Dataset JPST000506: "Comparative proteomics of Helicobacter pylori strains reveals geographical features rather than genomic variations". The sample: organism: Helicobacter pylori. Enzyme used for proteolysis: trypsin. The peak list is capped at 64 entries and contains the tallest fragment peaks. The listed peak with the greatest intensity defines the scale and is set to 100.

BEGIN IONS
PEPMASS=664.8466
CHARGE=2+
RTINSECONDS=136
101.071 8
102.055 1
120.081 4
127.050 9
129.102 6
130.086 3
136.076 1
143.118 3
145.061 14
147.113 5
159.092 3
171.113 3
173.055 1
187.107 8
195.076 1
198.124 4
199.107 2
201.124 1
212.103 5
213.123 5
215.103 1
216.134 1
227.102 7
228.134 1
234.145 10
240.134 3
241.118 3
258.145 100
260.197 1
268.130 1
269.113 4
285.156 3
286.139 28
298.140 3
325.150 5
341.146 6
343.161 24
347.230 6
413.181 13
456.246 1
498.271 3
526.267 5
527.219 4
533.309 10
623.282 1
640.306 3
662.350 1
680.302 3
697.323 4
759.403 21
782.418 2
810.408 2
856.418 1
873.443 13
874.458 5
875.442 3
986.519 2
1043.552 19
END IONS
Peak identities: 102.055 is Imm-E | 129.102 is y1-H2O | 130.086 is y1-NH3 | 147.113 is y1 | 159.092 is Imm-W | 201.124 is a2 | 216.134 is y2-H2O | 234.145 is y2 | 325.150 is b3-H2O | 341.146 is NPE internal | 343.161 is b3 | 347.230 is y3 | 413.181 is PEW internal | 456.246 is b4 | 526.267 is PEWI internal | 527.219 is NPEW internal | 533.309 is y4 | 662.350 is y5 | 759.403 is y6 | 856.418 is y7-NH3 | 873.443 is y7 | 874.458 is y7 M+1
Candidate sequences:
1. DLNINPEWISK	0.99
Modifications: none
Calculated monoisotopic mass: 1327.6772 Da
Precursor mass error: +1.1 ppm
Cleavages seen: 8 of 10
Neutral mass: 1327.679 Da
Stretches of unproven order: D1-N3